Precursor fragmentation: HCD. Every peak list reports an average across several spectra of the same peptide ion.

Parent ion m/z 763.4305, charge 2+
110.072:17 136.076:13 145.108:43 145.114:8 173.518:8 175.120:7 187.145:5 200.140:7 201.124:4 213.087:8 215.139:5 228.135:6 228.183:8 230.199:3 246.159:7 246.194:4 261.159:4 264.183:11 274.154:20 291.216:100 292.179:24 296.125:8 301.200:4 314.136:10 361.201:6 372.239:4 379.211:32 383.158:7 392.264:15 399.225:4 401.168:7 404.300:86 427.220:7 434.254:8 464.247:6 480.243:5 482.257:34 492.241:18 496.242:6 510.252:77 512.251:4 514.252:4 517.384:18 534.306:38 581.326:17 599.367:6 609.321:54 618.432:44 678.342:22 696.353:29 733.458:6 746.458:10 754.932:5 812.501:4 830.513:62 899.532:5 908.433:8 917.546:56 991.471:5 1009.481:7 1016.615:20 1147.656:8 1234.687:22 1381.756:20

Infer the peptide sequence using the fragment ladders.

The 2+ precursor ion, m/z 763.4305, has neutral mass 1524.846 Da.

y ladder as read from the C-terminus, with water plus a proton (19.018) as the base:
y1 291.216: +272.198 = K(+144.10)
y2 404.300: +113.084 = L/I
y3 517.384: +113.084 = L/I
y4 618.432: +101.048 = T
y5 733.458: +115.026 = D
y6 830.513: +97.055 = P
y7 917.546: +87.033 = S
y8 1016.615: +99.069 = V
y9 1147.656: +131.041 = M
y10 1234.687: +87.031 = S
Delta (MH+ - last y): 291.17 = F with the terminal +144.10

b ladder (N-terminus first), start = proton (1.007):
b1 292.179: +291.172 = F with the terminal +144.10
b2 379.211: +87.032 = S
b3 510.252: +131.041 = M
b4 609.321: +99.069 = V
b5 696.353: +87.032 = S
b7 908.433: +212.080 = a gap that may be D + P (this step gives no order)
b8 1009.481: +101.048 = T
Subtract the last b ion from the whole peptide (MH+, less water): 498.36 = a gap, not read here

For the matched peptide, [+144.1021]-FSMVSPDTILK[+144.1021], the calculated mass is 1524.847 Da. The masses do not tell L from I, so that choice is not read from the ladders.

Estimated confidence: 99%
Ion assignments: 145.108 is whole tag; 187.145 is internal-TI-CO; 213.087 is internal-PD; 215.139 is internal-TI; 264.183 is a1; 291.216 is y1; 292.179 is b1; 296.125 is internal-PDT-H2O; 314.136 is internal-PDT; 361.201 is b2-H2O; 379.211 is b2; 401.168 is internal-SPDT; 404.300 is y2; 427.220 is internal-PDTI; 482.257 is a3; 492.241 is b3-H2O; 510.252 is b3; 517.384 is y3; 581.326 is a4; 609.321 is b4; 618.432 is y4; 678.342 is b5-H2O; 696.353 is b5; 733.458 is y5; 812.501 is y6-H2O; 830.513 is y6; 899.532 is y7-H2O; 908.433 is b7; 917.546 is y7; 991.471 is b8-H2O; 1009.481 is b8; 1016.615 is y8; 1147.656 is y9; 1234.687 is y10